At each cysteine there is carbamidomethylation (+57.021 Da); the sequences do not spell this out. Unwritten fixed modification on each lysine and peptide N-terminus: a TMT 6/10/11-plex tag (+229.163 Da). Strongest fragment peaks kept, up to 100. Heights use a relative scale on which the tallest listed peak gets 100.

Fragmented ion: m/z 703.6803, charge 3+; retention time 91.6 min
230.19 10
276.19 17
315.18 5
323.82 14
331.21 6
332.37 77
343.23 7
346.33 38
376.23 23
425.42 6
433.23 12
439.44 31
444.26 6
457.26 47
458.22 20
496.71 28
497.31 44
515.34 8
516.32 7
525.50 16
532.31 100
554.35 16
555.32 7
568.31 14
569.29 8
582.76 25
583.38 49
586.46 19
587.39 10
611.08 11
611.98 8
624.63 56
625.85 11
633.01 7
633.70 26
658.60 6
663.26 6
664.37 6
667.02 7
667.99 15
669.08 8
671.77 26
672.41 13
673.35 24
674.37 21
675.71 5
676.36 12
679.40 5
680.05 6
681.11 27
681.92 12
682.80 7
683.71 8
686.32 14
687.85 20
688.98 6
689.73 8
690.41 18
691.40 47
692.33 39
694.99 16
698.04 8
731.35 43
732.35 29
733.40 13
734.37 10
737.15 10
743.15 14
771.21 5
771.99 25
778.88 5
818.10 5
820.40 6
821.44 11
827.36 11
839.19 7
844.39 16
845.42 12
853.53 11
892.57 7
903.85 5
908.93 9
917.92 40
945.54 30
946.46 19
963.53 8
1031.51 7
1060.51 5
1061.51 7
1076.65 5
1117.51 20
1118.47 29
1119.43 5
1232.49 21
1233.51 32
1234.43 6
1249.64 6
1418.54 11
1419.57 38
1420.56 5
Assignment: LNPHWDGDTIYYETR (high, 99%)
Modified residues: only the fixed ones
Elemental formula: C93[13C]4H138N23[15N]O29
Explained intensity: 34%
Bond coverage: 12 of 14
Species: Homo sapiens
Observed mass: 2108.019 Da
Residues the ladder does not order: Y12-E13, T14-R15
Labelled peaks: y2 = 276.19 | a1 = 315.18 | b1 = 343.23 | b4++ = 346.33 | b5++ = 439.44 | b2 = 457.26 | b6++ = 496.71 | b7++ = 525.50 | b3 = 554.35 | b3 isotope = 555.32 | y4 = 568.31 | b8++ = 582.76 | b9++ = 633.70 | b4-H2O = 673.35 | b4 = 691.40 | precursor-H2O+++ = 698.04 | y5 = 731.35 | y6-NH3 or y13++ = 827.36 | y6 = 844.39 | b13++ = 917.92 | y7 = 945.54 | y7 isotope = 946.46 | b7-H2O = 1031.51 | y8 = 1060.51 | y9 = 1117.51 | y10 = 1232.49 | y11 = 1418.54

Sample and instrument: Species: Homo sapiens. Conditions of this sample: run type: fraction series; strain: Jurkat; material: cells; health: T-cell acute lymphoblastic leukemia cell line; time: 4 hours; tmt channels: vehicle (DMSO) x3, ALV1 1 µM, ALV2 1 µM; fraction: 2. For digestion, trypsin was used. Fragmentation: CID; instrument: Orbitrap Fusion Lumos. Low-resolution MS/MS; allow 0.5 m/z on fragment masses.